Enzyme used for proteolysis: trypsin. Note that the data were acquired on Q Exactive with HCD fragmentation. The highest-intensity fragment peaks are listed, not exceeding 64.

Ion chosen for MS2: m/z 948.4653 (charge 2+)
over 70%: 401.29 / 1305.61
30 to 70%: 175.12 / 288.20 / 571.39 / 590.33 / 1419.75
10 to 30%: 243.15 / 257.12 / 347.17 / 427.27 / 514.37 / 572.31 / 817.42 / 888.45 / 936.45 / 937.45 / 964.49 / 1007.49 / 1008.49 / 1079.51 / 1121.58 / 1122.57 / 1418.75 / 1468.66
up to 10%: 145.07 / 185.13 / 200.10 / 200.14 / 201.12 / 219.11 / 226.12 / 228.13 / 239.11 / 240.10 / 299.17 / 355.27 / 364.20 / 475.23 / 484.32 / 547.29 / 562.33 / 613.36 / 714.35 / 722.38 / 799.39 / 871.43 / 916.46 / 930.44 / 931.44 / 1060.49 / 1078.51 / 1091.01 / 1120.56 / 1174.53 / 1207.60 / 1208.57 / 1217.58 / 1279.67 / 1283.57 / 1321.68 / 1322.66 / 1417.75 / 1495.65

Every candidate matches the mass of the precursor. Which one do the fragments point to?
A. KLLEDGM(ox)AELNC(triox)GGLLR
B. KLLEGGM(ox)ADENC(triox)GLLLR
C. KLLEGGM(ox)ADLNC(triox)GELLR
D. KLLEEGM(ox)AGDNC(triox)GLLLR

D.

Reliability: 0.90
Fragment annotation: y1 at 175.12, y2 at 288.20, b3 at 355.27, y3 at 401.29, b4 at 484.32, y4 at 514.37, y5 at 571.39, b5 at 613.36, y6 at 722.38, b7 at 817.42, b8-NH3 at 871.43, b8 at 888.45, b10 at 1060.49, y10 at 1079.51, b11 at 1174.53, y12 at 1283.57, b14 at 1495.65